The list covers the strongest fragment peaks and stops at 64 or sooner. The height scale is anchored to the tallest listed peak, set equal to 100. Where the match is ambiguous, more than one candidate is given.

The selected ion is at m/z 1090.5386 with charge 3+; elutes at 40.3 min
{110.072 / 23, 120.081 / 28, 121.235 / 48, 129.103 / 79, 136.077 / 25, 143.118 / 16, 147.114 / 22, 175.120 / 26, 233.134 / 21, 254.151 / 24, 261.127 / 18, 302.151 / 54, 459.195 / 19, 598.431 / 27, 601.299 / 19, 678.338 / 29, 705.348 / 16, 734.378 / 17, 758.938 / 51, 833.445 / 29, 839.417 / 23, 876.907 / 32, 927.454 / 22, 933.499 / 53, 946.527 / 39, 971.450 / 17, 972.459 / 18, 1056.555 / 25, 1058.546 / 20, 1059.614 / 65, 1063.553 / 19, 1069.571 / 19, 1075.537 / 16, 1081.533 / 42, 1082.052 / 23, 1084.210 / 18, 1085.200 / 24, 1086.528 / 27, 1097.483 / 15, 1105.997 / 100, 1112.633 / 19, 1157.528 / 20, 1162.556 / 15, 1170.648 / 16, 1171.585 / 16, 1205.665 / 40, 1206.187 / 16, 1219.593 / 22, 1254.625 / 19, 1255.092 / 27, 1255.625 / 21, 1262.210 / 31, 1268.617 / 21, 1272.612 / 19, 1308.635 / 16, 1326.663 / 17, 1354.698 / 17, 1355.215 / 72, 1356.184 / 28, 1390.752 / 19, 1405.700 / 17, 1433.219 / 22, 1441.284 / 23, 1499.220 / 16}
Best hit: KITFEDVLIPMETPESMHDEYVQNYLK
Match probability: 90%
Could also be: n/a
Modifications: none | Formula: C147H225N33O47S2 | Precursor mass error: +8.2 ppm | Explained intensity: 33% | Backbone bonds with an ion: 9 of 26 | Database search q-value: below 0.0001 | Organism: Methanococcus maripaludis | Order not shown by the fragments: K1-D6, P10-T13, P14-M17, E20-L26
Interpreted peaks: 1106.00 y18 2+, 129.10 y1-H2O, 1059.61 b9, 946.53 b8, 876.91 y14 2+, 833.45 b7, 120.08 imm(F), 136.08 imm(Y), 1056.56 y8, 110.07 imm(H), 147.11 y1, 1268.62 y21 2+, 459.20 int. PMET, 734.38 b6, 1171.59 y9, 1308.64 y10, 1097.48 y18-NH3 2+

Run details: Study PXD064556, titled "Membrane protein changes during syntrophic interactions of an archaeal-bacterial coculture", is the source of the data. Organisms in this study: Nitratidesulfovibrio vulgaris str. Hildenborough and Methanococcus maripaludis S2. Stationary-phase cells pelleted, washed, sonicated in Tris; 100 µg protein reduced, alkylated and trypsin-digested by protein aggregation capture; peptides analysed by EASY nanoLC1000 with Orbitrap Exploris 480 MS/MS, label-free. Sample details: material: whole cells; medium: CCMA medium, anaerobic, 37 °C; time: stationary phase. The digestion used trypsin. The instrument in this experiment was Orbitrap Exploris 480; ions were fragmented by HCD.